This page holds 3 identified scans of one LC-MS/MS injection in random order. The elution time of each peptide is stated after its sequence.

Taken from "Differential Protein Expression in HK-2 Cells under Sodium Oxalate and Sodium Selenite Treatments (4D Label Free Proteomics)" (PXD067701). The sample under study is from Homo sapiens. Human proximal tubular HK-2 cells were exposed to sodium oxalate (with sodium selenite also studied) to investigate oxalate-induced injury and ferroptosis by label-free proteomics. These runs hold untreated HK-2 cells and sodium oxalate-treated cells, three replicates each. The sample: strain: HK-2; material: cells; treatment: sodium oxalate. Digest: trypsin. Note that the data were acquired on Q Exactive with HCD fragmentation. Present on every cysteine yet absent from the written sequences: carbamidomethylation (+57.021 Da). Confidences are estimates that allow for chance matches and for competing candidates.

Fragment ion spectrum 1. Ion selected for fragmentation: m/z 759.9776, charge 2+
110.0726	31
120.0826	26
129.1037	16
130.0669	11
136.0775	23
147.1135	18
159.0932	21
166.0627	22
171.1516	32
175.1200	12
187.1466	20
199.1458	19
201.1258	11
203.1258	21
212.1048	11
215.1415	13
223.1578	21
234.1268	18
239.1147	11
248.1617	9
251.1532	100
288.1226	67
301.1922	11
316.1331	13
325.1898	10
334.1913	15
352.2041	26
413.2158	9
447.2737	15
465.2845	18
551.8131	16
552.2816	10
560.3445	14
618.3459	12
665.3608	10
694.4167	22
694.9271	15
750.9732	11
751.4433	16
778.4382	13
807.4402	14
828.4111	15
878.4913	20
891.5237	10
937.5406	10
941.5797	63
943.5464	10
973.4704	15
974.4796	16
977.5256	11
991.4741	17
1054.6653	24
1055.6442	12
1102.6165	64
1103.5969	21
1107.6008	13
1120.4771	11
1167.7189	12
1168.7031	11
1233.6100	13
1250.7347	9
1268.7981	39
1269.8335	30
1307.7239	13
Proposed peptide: LHTIIPLLQELTK, probability 0.99
Interpreted peaks:
ion	m/z
y1	147.1135
y2	248.1617
y5	618.3459
y8	941.5797
y9	1054.6653
y10	1167.7189
y11	1268.7981
b2	251.1532
b3	352.2041
b4	465.2845
y1-H2O	129.1037
y12-H2O 2+	694.4167
y12-NH3 2+	694.9271
b3-H2O	334.1913
b4-H2O	447.2737
b5-H2O	560.3445
a2	223.1578
parent-H2O 2+	750.9732
parent-NH3 2+	751.4433
imm H	110.0726
Retention time: 119.6 min

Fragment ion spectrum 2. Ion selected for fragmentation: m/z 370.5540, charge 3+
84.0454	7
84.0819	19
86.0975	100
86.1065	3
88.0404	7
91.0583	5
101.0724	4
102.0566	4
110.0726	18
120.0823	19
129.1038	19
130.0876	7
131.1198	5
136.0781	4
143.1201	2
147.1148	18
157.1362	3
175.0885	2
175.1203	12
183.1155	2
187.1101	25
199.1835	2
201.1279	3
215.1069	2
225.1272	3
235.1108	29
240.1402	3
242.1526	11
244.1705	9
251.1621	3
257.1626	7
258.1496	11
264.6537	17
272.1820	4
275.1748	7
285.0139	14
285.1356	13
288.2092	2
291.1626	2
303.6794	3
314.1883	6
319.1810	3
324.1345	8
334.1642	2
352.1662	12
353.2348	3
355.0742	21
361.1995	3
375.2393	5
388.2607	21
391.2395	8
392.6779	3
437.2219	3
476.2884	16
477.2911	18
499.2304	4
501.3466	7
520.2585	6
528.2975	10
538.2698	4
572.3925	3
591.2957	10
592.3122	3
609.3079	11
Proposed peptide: GEHLTAILQK, probability 0.99
Interpreted peaks:
ion	m/z
y1	147.1148
y2	275.1748
y3	388.2607
y4	501.3466
b3	324.1345
b4	437.2219
b5	538.2698
b6	609.3079
y1-H2O	129.1038
y1-NH3	130.0876
y2-H2O	257.1626
y2-NH3	258.1496
b5-H2O	520.2585
b6-H2O	591.2957
imm E-H2O	84.0454
imm K-NH3	84.0819
imm L/I	86.0975
imm Q	101.0724
imm E	102.0566
imm H	110.0726
Retention time: 22.1 min

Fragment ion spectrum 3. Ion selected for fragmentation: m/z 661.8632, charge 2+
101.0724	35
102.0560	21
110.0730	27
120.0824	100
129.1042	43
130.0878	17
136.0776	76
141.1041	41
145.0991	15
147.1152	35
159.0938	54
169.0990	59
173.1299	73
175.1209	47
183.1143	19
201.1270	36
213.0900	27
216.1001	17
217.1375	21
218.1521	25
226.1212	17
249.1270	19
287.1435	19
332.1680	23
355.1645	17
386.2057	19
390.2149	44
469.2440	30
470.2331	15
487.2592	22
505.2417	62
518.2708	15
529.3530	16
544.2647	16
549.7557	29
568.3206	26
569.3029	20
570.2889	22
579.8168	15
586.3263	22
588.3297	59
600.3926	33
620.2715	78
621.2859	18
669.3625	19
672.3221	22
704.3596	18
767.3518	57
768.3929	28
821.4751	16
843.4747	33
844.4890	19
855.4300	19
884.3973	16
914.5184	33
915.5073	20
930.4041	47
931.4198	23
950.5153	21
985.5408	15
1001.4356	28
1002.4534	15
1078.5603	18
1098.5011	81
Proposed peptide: FPQETLFLEAK, probability 0.99
Interpreted peaks:
ion	m/z
y1	147.1152
y2	218.1521
y7	821.4751
y8	950.5153
y9	1078.5603
y10 2+	588.3297
y1-H2O	129.1042
y1-NH3	130.0878
y2-NH3	201.1270
y10-NH3 2+	579.8168
a2	217.1375
imm Q	101.0724
imm E	102.0560
imm F	120.0824
Retention time: 74.3 min